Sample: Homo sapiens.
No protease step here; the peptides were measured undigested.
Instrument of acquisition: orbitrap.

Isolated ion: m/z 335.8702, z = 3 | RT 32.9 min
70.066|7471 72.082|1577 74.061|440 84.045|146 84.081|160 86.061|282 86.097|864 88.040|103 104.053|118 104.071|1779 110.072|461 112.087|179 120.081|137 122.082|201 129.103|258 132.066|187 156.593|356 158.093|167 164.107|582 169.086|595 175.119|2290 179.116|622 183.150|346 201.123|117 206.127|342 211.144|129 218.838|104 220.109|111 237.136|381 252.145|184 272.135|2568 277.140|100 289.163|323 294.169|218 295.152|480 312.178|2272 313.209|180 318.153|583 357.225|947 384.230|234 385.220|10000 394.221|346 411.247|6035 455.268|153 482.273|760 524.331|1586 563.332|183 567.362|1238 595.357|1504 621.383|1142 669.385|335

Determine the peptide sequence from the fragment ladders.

A precursor at m/z 335.8702 with charge 3+ means a neutral mass of 1004.589 Da.

y series (read from the C-terminus; start 19.018, water plus a proton):
y1 175.119: +156.101 = R
y2 312.178: +137.059 = H
y3 411.247: +99.069 = V
y4 524.331: +113.084 = L/I
y5 621.383: +97.052 = P
Whole peptide (MH+) minus the last y ion: 384.21 = a gap, not read here

Stepping through the b ions from the N-terminus, beginning from a proton (1.007):
b2 272.135: +271.128 = a gap that could be D + R
b3 385.220: +113.085 = L/I
b4 482.273: +97.053 = P
b5 595.357: +113.084 = L/I
Gap between the last b ion and the whole peptide (MH+, less water): 392.23 = a gap, not read here

Together the steps give <gap 271.128>LPLVHR, with each open stretch written as its mass. Each L may be isoleucine.

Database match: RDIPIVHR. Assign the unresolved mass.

The gap of 271.128 is RD, calculated 271.128.
Peptide mass: 1004.588 Da (calculated).

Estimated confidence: almost certain
Annotated peaks: 175.119 [y1 +R], 312.178 [y2 +H], 156.593 [y2(2+)], 411.247 [y3 +V], 206.127 [y3(2+)], 524.331 [y4 +I], 621.383 [y5 +P], 272.135 [b2 +RD], 385.220 [b3 +I], 482.273 [b4 +P], 595.357 [b5 +I], 158.093 [y1-NH3], 294.169 [y2-H2O], 295.152 [y2-NH3], 394.221 [y3-NH3], 357.225 [a3], 567.362 [a5], 183.150 [internal-IP-CO], 211.144 [internal-IP], 237.136 [internal-VH], 70.066 [P immonium], 72.082 [V immonium], 86.097 [L/I immonium], 88.040 [D immonium], 110.072 [H immonium], 112.087 [R-NH3 immonium]